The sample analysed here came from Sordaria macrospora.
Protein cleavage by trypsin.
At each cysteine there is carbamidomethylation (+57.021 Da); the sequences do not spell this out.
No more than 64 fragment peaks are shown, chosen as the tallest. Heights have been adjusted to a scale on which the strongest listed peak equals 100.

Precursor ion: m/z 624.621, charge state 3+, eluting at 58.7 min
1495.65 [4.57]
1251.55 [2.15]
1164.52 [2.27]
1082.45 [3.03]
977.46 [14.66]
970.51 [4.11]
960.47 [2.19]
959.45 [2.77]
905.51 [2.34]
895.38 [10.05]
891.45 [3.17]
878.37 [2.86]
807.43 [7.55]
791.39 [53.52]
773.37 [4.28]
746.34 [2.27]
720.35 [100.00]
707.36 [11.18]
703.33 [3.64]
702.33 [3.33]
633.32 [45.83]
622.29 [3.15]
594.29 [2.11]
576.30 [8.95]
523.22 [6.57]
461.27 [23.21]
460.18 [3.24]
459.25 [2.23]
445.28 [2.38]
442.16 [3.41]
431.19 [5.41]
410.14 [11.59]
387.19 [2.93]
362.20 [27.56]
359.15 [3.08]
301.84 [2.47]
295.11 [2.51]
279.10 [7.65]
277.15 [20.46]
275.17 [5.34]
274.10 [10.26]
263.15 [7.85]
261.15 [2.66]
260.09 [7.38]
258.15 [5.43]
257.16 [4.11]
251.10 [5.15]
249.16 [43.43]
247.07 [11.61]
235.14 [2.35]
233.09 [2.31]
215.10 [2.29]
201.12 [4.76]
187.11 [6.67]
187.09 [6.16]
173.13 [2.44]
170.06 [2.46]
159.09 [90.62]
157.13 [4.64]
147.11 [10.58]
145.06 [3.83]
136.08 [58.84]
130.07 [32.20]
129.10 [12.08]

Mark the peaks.
* 147.11 = y1 +K
* 275.17 = y2 +Q
* 362.20 = y3 +S
* 461.27 = y4 +V
* 576.30 = y5 +D
* 633.32 = y6 +G
* 720.35 = y7 +S
* 791.39 = y8 +A
* 977.46 = y9 +W
* 277.15 = b2 +LY
* 523.22 = b4 +MD
* 622.29 = b5 +V
* 895.38 = b8 +SGE
* 257.16 = y2-H2O
* 258.15 = y2-NH3
* 702.33 = y7-H2O
* 703.33 = y7-NH3
* 387.19 = y8-H2O++
* 249.16 = a2
* 594.29 = a5
* 145.06 = internal SG
* 187.11 = internal VS
* 215.10 = internal DV
* 247.07 = internal MD
* 260.09 = internal SGD
* 274.10 = internal SGE
* 295.11 = internal YM
* 359.15 = internal DVSG
* 410.14 = internal YMD
* 460.18 = internal SGEW
* 136.08 = immonium Y
* 159.09 = immonium W

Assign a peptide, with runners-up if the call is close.
LYMDVSGEWASGDVSQK
Est. probability: 99%

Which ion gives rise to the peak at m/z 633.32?
m/z 633.32 represents y6, namely the last 6 residues (GDVSQK), charge 1+.

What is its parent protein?
Glutaminase GtaA (SMACR_06286, A0A8S8ZZ04), residues 155 to 171.

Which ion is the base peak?
The peak at m/z 720.35 is y7: the last 7 residues (SGDVSQK), charge 1+.